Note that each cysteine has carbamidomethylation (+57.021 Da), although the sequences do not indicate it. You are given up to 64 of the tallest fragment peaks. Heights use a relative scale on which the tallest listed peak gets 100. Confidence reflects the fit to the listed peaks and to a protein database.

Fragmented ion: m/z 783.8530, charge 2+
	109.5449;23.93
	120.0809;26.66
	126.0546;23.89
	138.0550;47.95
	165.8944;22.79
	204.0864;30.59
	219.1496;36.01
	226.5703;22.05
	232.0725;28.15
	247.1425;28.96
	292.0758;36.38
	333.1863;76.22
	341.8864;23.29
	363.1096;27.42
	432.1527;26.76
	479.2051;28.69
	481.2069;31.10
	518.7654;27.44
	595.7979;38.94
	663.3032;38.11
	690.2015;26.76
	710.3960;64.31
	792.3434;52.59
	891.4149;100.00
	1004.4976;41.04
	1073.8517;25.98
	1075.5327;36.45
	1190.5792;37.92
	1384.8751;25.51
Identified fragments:
292.08  b2
333.19  y3
363.11  b3
432.15  int(CAEA)
663.30  y7
792.34  y8
891.41  y9
1004.50  y10
1075.53  y11
Interpretation: MCAEAIVEGSAN[Deamidated]GTR (98%)
Modifications: deamidation on N12; Molecular formula: C61H103N19O25S2; Mass error: +6.4 ppm; Explained intensity: 41%; Cleavages seen: 8 of 14

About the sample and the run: Species of origin: Physcomitrium patens. The study asks how loss of the plastid/mitochondrial glutathione reductase GR1 affects the moss proteome and redox balance. Wild-type background (redox sensor line) and gr1 knockout protonema were metabolically labelled with 15N and mixed, under low light or after 1 h of high light, with one label swap per light condition. The proteins underwent trypsin digestion. Fragmentation: HCD; instrument: Q Exactive.